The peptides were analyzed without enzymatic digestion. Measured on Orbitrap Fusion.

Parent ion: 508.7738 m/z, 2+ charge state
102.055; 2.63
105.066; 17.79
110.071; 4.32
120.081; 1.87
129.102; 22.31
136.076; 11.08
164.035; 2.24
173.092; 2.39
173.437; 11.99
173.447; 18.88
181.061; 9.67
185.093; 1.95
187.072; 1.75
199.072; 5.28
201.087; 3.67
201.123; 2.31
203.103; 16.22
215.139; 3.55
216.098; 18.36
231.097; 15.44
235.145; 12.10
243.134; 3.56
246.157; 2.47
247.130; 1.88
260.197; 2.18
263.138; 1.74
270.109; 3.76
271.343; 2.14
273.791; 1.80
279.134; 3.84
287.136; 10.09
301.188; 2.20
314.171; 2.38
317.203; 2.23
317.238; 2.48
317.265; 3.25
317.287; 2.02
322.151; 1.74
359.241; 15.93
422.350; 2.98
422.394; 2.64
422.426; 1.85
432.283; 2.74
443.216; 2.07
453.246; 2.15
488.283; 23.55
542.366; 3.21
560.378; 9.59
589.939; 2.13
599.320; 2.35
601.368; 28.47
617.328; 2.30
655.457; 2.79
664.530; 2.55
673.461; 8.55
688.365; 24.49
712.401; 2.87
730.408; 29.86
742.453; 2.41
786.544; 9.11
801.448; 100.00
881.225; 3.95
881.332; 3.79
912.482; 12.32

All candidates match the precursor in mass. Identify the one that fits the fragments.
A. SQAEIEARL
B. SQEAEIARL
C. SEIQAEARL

Best fit: A
Match counts for b and y ions: 8 for A, 5 for B and 2 for C.

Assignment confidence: secure
Peak annotations: 102.06 is imm(E) | 173.09 is internal AE-CO | 199.07 is b2-NH3 | 201.09 is internal AE | 215.14 is internal EI-CO | 216.10 is b2 | 243.13 is internal EI | 270.11 is b3-NH3 | 287.14 is b3 | 301.19 is y5++ | 314.17 is internal AEI | 359.24 is y3 | 443.22 is internal AEIE | 488.28 is y4 | 601.37 is y5 | 712.40 is y6-H2O | 730.41 is y6 | 801.45 is y7 | 912.48 is y8-NH3